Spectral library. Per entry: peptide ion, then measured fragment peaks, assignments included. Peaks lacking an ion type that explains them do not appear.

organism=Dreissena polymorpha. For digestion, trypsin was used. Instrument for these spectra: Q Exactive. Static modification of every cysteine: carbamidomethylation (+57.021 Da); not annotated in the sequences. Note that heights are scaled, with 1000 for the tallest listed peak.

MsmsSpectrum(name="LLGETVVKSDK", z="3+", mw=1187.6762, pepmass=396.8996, peaks=[(84.045, 237, "immonium E-H2O"), (84.081, 336, "immonium K-NH3"), (86.097, 1000, "immonium L/I"), (102.055, 285, "immonium E"), (129.102, 394, "y1-H2O+"), (130.086, 136, "y1-NH3+"), (147.113, 163, "y1+"), (199.180, 145, "a2+"), (227.176, 32, "b2+"), (244.129, 44, "y2-H2O+"), (270.109, 41, "internal-GET-H2O"), (288.119, 48, "internal-GET"), (349.172, 67, "y3+"), (388.729, 38, "y7++"), (477.267, 52, "y4+"), (481.760, 42, "y9++"), (576.334, 99, "y5+"), (675.401, 59, "y6+"), (776.449, 69, "y7+")])
Confidence: very strong, 99%

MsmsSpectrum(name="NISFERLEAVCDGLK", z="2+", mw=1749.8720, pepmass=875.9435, peaks=[(129.102, 1000, "y1-H2O+"), (130.086, 441, "y1-NH3+"), (133.044, 98, "immonium C(cam)"), (147.113, 658, "y1+"), (200.139, 518, "a2+"), (228.134, 252, "b2+"), (260.196, 85, "y2+"), (315.163, 88, "b3+"), (317.219, 620, "y3+"), (333.086, 128, "internal-CDG"), (432.243, 80, "y4+"), (592.276, 256, "y5+"), (762.383, 346, "y7+"), (867.433, 94, "precursor-NH3++"), (989.494, 255, "b8+"), (1060.535, 255, "b9+"), (1159.604, 399, "b10+"), (1160.621, 133, "y10+"), (1434.663, 560, "b12+"), (1491.683, 315, "b13+"), (1576.784, 110, "a14+"), (1604.780, 235, "b14+")])
Confidence: very strong, 99%

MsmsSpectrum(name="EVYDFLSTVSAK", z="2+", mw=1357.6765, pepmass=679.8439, peaks=[(102.055, 102, "a1+"), (120.081, 432, "immonium F"), (129.102, 490, "y1-H2O+"), (130.086, 129, "y1-NH3+"), (136.076, 1000, "immonium Y"), (147.113, 195, "y1+"), (201.123, 1000, "a2+"), (211.107, 110, "b2-H2O+"), (218.149, 66, "y2+"), (229.118, 222, "b2+"), (233.164, 74, "internal-FL-CO"), (251.102, 73, "internal-YD-CO"), (261.159, 49, "internal-FL"), (263.102, 63, "internal-DF"), (279.097, 394, "internal-YD"), (305.182, 311, "y3+"), (374.170, 80, "b3-H2O+"), (404.248, 109, "y4+"), (426.164, 79, "internal-YDF"), (489.198, 174, "b4-H2O+"), (505.301, 117, "y5+"), (592.330, 484, "y6+"), (705.415, 313, "y7+"), (852.482, 257, "y8+"), (967.510, 245, "y9+"), (1130.572, 230, "y10+")])
Confidence: very strong, 99%

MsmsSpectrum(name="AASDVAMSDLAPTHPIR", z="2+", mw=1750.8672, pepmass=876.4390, peaks=[(143.081, 168, "b2+"), (171.112, 68, "internal-VA"), (175.119, 221, "y1+"), (203.066, 26, "internal-SD"), (230.113, 88, "b3+"), (286.140, 84, "internal-DVA"), (302.134, 105, "internal-SDV"), (327.129, 182, "b4-H2O+"), (345.139, 422, "b4+"), (373.170, 164, "internal-ASDV"), (385.255, 473, "y3+"), (426.198, 125, "b5-H2O+"), (444.207, 225, "b5+"), (487.254, 31, "a6+"), (497.234, 99, "b6-H2O+"), (515.247, 213, "b6+"), (522.311, 91, "y4+"), (654.840, 39, "y12++"), (704.376, 33, "y13++"), (720.415, 1000, "y6+"), (791.454, 478, "y7+"), (904.535, 542, "y8+"), (961.420, 27, "b10+"), (1019.564, 353, "y9+"), (1089.567, 31, "y10-NH3+"), (1106.594, 980, "y10+"), (1219.628, 83, "y11-H2O+"), (1220.624, 92, "y11-H2O+ iso1"), (1237.637, 755, "y11+"), (1291.646, 29, "y12-NH3+"), (1308.672, 922, "y12+"), (1407.740, 86, "y13+")])
Confidence: very strong, 99%

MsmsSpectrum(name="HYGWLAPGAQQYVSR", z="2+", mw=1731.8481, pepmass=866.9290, peaks=[(136.076, 89, "immonium Y"), (159.091, 135, "immonium W"), (175.119, 117, "y1+"), (187.106, 17, "internal-VS"), (244.108, 22, "internal-GW"), (257.124, 22, "internal-QQ"), (273.134, 617, "a2+"), (301.129, 793, "b2+"), (340.140, 257, "b3-H2O+"), (354.177, 17, "internal-PGAQ"), (357.191, 31, "internal-GWL"), (358.152, 159, "b3+"), (407.170, 79, "internal-YGW"), (516.237, 163, "a4+"), (520.253, 18, "internal-YGWL"), (524.281, 20, "y4+"), (544.231, 121, "b4+"), (629.321, 84, "a5+"), (657.313, 84, "b5+"), (700.355, 91, "a6+"), (710.338, 20, "b6-H2O+"), (728.352, 194, "b6+"), (858.409, 21, "precursor-NH3++"), (908.458, 70, "y8+"), (1005.510, 1000, "y9+"), (1058.538, 27, "y10-H2O+"), (1059.533, 29, "y10-H2O+ iso1"), (1076.549, 585, "y10+"), (1189.626, 307, "y11+"), (1375.710, 184, "y12+"), (1432.729, 643, "y13+"), (1595.794, 206, "y14+")])
Confidence: very strong, 99%

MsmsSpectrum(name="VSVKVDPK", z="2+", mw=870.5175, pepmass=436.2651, peaks=[(70.066, 254, "immonium P"), (72.081, 348, "immonium V"), (84.081, 333, "immonium K-NH3"), (101.108, 107, "immonium K"), (129.102, 645, "y1-H2O+"), (130.086, 103, "y1-NH3+"), (147.113, 269, "y1+"), (159.113, 71, "a2+"), (187.108, 73, "b2+"), (226.155, 198, "y2-H2O+"), (244.165, 1000, "y2+"), (268.166, 58, "b3-H2O+"), (315.203, 21, "internal-SVK"), (343.198, 154, "internal-KVD"), (414.271, 24, "b4+"), (442.268, 78, "internal-VKVD"), (495.333, 86, "b5-H2O+"), (513.339, 56, "b5+"), (628.366, 245, "b6+")])
Confidence: strong, 95%